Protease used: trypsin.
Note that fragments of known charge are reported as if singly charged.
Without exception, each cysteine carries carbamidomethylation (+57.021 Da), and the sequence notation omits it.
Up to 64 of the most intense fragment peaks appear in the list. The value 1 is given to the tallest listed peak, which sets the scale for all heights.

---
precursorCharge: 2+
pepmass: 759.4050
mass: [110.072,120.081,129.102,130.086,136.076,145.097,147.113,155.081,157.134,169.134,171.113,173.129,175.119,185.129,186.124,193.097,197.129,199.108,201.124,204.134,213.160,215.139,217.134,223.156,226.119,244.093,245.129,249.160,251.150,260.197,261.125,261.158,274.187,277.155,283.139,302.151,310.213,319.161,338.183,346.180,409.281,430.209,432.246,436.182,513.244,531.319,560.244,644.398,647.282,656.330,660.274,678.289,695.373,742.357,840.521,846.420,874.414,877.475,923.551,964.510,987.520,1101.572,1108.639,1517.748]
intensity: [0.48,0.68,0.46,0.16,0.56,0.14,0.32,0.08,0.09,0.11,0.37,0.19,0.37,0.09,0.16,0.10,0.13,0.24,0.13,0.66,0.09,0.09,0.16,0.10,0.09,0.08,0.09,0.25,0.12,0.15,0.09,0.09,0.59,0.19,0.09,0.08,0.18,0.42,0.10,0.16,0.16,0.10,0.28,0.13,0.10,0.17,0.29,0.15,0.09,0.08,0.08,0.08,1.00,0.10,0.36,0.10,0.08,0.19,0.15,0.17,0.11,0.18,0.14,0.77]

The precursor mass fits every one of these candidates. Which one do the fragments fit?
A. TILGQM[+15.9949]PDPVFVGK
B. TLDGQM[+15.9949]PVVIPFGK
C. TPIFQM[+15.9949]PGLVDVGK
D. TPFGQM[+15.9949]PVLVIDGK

Best fit: D
Match counts for b and y ions: 3 for A, 3 for B, 3 for C and 11 for D.

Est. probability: 99%
Interpreted peaks: 147.113 y1+, 204.134 y2+, 319.161 y3+, 432.246 y4+, 531.319 y5+, 644.398 y6+, 840.521 y8+, 199.108 b2+, 346.180 b3+, 678.289 b6+, 874.414 b8+, 129.102 y1-H2O+, 130.086 y1-NH3+, 186.124 y2-H2O+, 923.551 y9-CH4SO+, 1108.639 y11-CH4SO+, 513.244 b5-H2O+, 171.113 a2+, 846.420 a8+, 302.151 PFG internal, 310.213 PVL internal, 409.281 PVLV internal, 430.209 PFGQ internal, 120.081 immonium F